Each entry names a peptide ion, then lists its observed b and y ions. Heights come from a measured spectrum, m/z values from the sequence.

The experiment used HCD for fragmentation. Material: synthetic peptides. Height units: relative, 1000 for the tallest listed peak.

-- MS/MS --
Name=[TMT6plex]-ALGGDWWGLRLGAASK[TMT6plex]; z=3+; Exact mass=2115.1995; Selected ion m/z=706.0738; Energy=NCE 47
peak_mz	I	Annotation
301.2073	960	b1
376.2757	280	y1
414.2914	250	b2
463.3078	260	y2
471.3128	110	b3
528.3343	100	b4
534.3448	190	y3
551.3507	50	y9++
605.3820	90	y4
643.3613	1000	b5
662.4034	280	y5
671.3669	20	b10++
737.4301	80	y11++
756.4197	20	b12++
775.4875	120	y6
829.4406	210	b6
1015.5199	30	b7
1072.5414	60	b8
1101.6942	10	y9
1185.6254	20	b9

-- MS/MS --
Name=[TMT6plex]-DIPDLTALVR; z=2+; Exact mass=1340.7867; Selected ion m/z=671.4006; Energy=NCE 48
peak_mz	I	Annotation
175.1190	440	y1
274.1874	60	y2
345.1971	1000	b1
387.2714	30	y3
458.2812	280	b2
555.3340	10	b3
559.3562	20	y5
670.3609	270	b4
672.4403	130	y6
783.4450	50	b5
787.4672	10	y7
884.5200	60	y8
955.5298	10	b7
997.6041	40	y9

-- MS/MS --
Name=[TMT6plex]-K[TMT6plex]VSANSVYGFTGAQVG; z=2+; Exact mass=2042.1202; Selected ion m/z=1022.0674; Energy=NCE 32
peak_mz	I	Annotation
175.1077	10	y2
303.1663	80	y3
532.2725	40	y6
587.4281	160	b1
654.3898	500	b8++
679.3409	10	y7
682.9006	1000	b9++
686.4965	130	b2
736.3624	10	y8
756.4348	550	b10++
773.5286	60	b3
806.9586	400	b11++
835.4693	420	b12++
844.5657	60	b4
870.9879	440	b13++
899.4258	10	y9
935.0172	340	b14++
958.6086	140	b5
984.5514	50	b15++
1045.6406	200	b6
1144.7090	320	b7
1307.7723	180	b8
1364.7938	130	b9
1511.8622	70	b10
1612.9099	30	b11
1669.9314	10	b12
1740.9685	30	b13

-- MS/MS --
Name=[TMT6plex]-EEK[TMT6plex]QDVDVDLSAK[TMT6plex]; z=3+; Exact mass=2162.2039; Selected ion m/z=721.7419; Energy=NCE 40
peak_mz	I	Annotation
359.2128	170	b1
376.2757	340	y1
423.2603	60	b3++
447.3128	280	y2
487.2896	80	b4++
488.2554	160	b2
534.3448	400	y3
544.8030	1000	b5++
594.3373	80	b6++
647.4290	420	y4
651.8507	800	b7++
701.3849	70	b8++
758.8984	510	b9++
762.4559	230	y5
815.4404	90	b10++
838.4852	30	y11++
845.5133	40	b3
858.9564	20	b11++
861.5243	230	y6
903.0065	20	y12++
973.5718	20	b4
976.5513	110	y7
1075.6196	120	y8
1088.5988	90	b5
1187.6672	20	b6
1190.6466	40	y9
1302.6942	100	b7
1318.7052	20	y10
1401.7626	10	b8
1516.7896	60	b9

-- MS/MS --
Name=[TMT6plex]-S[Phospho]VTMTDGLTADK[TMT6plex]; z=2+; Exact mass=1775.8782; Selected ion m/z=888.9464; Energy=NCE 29
peak_mz	I	Annotation
376.2757	1000	y1
397.1686	250	b1
491.3027	140	y2
496.2370	20	b2
562.3398	170	y3
597.2847	20	b3
663.3875	200	y4
728.3251	40	b4
776.4716	50	y5
833.4930	780	y6
944.3998	230	b6
948.5200	150	y7
1049.5676	210	y8
1114.5052	40	b8
1180.6082	130	y9
1281.6558	160	y10
1380.7242	110	y11
1401.6171	60	b11

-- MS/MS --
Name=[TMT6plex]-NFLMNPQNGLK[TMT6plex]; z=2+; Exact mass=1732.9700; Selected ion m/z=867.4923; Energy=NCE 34
peak_mz	I	Annotation
344.2131	709	b1
376.2757	800	y1
443.2714	36	y6++
489.3598	146	y2
491.2816	836	b2
546.3813	364	y3
604.3656	873	b3
660.4242	309	y4
735.4061	545	b4
788.4828	73	y5
849.4490	800	b5
885.5355	1000	y6
946.5018	18	b6
999.5784	273	y7
1074.5604	73	b7
1130.6189	218	y8
1188.6033	36	b8
1243.7030	91	y9
1245.6248	55	b9
1358.7089	55	b10
1390.7714	36	y10

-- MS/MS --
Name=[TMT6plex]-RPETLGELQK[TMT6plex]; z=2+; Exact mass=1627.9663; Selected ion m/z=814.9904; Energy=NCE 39
peak_mz	I	Annotation
376.2757	643	y1
386.2713	1000	b1
504.3343	357	y2
612.3667	214	b3
617.4184	286	y3
746.4610	71	y4
803.4824	214	y5
916.5665	71	y6
1012.5625	286	b7
1017.6142	143	y7
1243.7096	500	y9

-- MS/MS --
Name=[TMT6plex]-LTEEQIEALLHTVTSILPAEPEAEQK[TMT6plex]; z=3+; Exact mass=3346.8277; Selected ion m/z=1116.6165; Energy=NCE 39
peak_mz	I	Annotation
343.2543	130	b1
376.2757	260	y1
444.3019	60	b2
465.7583	30	y6++
504.3343	270	y2
573.3445	140	b3
633.3769	190	y3
702.3871	140	b4
704.4140	280	y4
753.9219	330	b11++
804.4457	360	b12++
830.4457	590	b5
833.4566	30	y5
853.9799	130	b13++
904.5038	100	b14++
921.5065	40	y15++
930.5094	1000	y6
943.5298	300	b6
948.0198	60	b15++
1004.5618	50	b16++
1059.5520	100	y7
1072.5724	350	b7
1130.5891	70	y8
1143.6095	640	b8
1227.6418	920	y9
1256.6936	550	b9
1340.7260	220	y10
1369.7776	490	b10
1453.8099	40	y11
1540.8420	40	y12

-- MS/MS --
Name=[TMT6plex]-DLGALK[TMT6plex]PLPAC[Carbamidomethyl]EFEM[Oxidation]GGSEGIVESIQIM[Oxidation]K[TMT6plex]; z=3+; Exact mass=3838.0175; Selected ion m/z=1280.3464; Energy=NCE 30
peak_mz	I	Annotation
345.1971	420	b1
376.2757	510	y1
458.2812	140	b2
515.3027	120	b3
523.3112	460	y2
528.8445	840	b6++
577.3709	50	b7++
586.3398	170	b4
596.8441	40	y8++
633.9129	940	b8++
636.3952	390	y3
682.4393	50	b9++
699.4238	320	b5
717.9579	290	b10++
764.4538	630	y4
797.9732	210	b11++
818.4449	50	y13++
862.4945	600	b12++
877.5378	280	y5
920.4733	80	y15++
936.0287	410	b13++
964.5699	610	y6
1000.5500	960	b14++
1056.6818	1000	b6
1074.0677	430	b15++
1093.6124	750	y7
1102.5784	240	b16++
1131.0891	250	b17++
1174.6052	300	b18++
1192.6809	930	y8
1239.1265	540	b19++
1266.8186	670	b8
1267.6372	420	b20++
1287.1104	170	y21++
1305.7649	100	y9
1324.1792	640	b21++
1362.7864	460	y10
1373.7134	360	b22++
1392.1788	120	y23++
1434.9084	90	b10
1438.2347	220	b23++
1481.7507	120	b24++
1491.8290	120	y11
1570.8077	80	y24++
1578.8611	90	y12
1602.3220	90	b26++
1627.3497	60	y25++
1635.8824	80	y13
1692.9039	160	y14
1723.9817	60	b12
1839.9393	50	y15

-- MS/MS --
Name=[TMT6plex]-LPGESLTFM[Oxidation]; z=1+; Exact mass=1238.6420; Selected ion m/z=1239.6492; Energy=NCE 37
peak_mz	I	Annotation
166.0532	60	y1
313.1216	60	y2
343.2543	1000	b1
414.1693	10	y3
440.3070	50	b2
497.3285	80	b3
626.3711	250	b4
713.4031	270	b5
826.4872	130	b6
897.4022	20	y8
927.5349	100	b7
1074.6033	20	b8

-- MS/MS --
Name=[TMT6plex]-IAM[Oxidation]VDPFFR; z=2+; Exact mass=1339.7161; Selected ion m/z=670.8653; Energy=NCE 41
peak_mz	I	Annotation
175.1190	180	y1
322.1874	30	y2
343.2543	180	b1
414.2914	150	b2
469.2558	10	y3
561.3268	40	b3
566.3085	1000	y4
775.4221	40	b5